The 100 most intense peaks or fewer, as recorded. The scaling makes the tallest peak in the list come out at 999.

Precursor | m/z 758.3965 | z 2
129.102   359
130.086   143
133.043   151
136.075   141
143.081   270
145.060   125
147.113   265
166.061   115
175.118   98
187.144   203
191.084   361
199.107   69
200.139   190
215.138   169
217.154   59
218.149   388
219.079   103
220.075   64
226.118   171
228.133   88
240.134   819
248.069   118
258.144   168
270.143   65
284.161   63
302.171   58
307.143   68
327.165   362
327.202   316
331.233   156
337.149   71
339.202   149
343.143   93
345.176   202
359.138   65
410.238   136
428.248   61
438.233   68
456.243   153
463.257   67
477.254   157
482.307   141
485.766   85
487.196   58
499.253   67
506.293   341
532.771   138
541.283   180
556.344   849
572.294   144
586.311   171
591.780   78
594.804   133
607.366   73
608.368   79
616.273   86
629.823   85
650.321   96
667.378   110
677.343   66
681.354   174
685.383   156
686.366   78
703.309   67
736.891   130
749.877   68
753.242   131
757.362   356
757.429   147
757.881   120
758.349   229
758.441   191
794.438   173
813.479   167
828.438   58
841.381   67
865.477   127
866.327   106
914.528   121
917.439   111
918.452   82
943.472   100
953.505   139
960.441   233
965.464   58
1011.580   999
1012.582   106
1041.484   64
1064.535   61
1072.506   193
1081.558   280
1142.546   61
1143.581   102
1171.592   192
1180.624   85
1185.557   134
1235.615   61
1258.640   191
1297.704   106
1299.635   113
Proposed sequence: (carb)-TLSC(cam)PTKEPQIAK
Confidence: firm
PTMs: carbamylation on the N-terminus and carbamidomethylation on C4 | Formula: C64H110N18O22S | Calculated mass: 1514.7763 Da | Precursor error: +1.4 ppm | Explained intensity: 54% | Cleavages seen: 11 of 12 | Source protein: Protein O-glucosyltransferase 3 (POGLUT3, Q7Z4H8)
Fragment assignments: y1-H2O (129.10) | y1-NH3 (130.09) | imm C(cam) (133.04) | b1 (145.06) | y1 (147.11) | int. PT (199.11) | y2-H2O (200.14) | y2 (218.15) | int. SC(cam)-CO (220.08) | int. PQ (226.12) | b2-H2O (240.13) | int. SC(cam) (248.07) | b2 (258.14) | b3-H2O (327.17) | int. PTK (327.20) | y3 (331.23) | int. PQI (339.20) | b3 (345.18) | int. C(cam)PT (359.14) | int. PQIA (410.24) | int. PTKE (456.24) | b4-H2O (487.20) | y9++ (506.29) | y5 (556.34) | y10++ (586.31) | y11++ (629.82) | y6-H2O (667.38) | int. PTKEPQ (681.35) | y6 (685.38) | y12++ (686.37) | b6 (703.31) | prec-NH3++ (749.88) | y7 (813.48) | y8 (914.53) | b8 (960.44) | y9 (1011.58) | y9 isotope (1012.58) | b10 (1185.56) | y11 (1258.64)

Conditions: The sample under study is from Homo sapiens. Conditions of this sample: clinical group: histologically normal; time: fetal; material: testis; extract: basic reversed-phase peptide fractionation; method: basic reversed-phase fractionation, LTQ Orbitrap Elite; fraction: 28. Protease used: trypsin. How were the ions fragmented? By HCD.